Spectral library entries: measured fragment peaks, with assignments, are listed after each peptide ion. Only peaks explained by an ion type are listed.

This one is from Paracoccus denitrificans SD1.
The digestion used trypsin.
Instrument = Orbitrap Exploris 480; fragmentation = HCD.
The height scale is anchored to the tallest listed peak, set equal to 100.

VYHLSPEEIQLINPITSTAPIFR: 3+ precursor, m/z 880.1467
* 183.149 -> 17 int. PI-CO
* 201.123 -> 7 int. LS
* 211.144 -> 8 int. PI
* 242.150 -> 13 int. IQ
* 312.191 -> 7 int. PIT
* 325.187 -> 9 int. INP
* 356.144 -> 6 int. PEE
* 400.197 -> 12 b3
* 478.230 -> 15 b8^2
* 513.281 -> 7 b4
* 532.325 -> 24 y4
* 534.772 -> 15 b9^2
* 551.817 -> 15 y10^2
* 597.290 -> 5 int. PEEIQ
* 598.800 -> 29 b10^2
* 600.315 -> 20 b5
* 603.361 -> 17 y5
* 655.343 -> 20 b11^2
* 704.410 -> 16 y6
* 791.440 -> 32 y7
* 826.402 -> 6 b7
* 892.488 -> 74 y8
* 955.451 -> 44 b8
* 1005.576 -> 13 y9
* 1068.535 -> 31 b9
* 1102.625 -> 100 y10
* 1196.595 -> 44 b10
* 1199.632 -> 6 y11-NH3
* 1216.669 -> 65 y11
* 1309.680 -> 32 b11
* 1329.752 -> 12 y12
* 1422.761 -> 16 b12
* 1536.808 -> 18 b13
Posterior probability: 99%

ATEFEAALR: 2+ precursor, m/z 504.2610
* 74.061 -> 11 immonium T
* 84.045 -> 23 immonium E-H2O
* 86.097 -> 35 immonium L/I
* 102.055 -> 61 immonium E
* 120.081 -> 20 immonium F
* 145.097 -> 54 a2
* 155.081 -> 56 b2-H2O
* 173.092 -> 41 b2
* 175.119 -> 39 y1
* 249.123 -> 11 int. EF-CO
* 277.118 -> 9 int. EF
* 284.124 -> 33 b3-H2O
* 288.203 -> 13 y2
* 302.133 -> 12 b3
* 359.239 -> 19 y3
* 430.277 -> 62 y4
* 495.257 -> 10 precursor-H2O^2
* 559.320 -> 55 y5
* 706.387 -> 100 y6
* 817.416 -> 10 y7-H2O
* 835.429 -> 68 y7
Posterior probability: 99%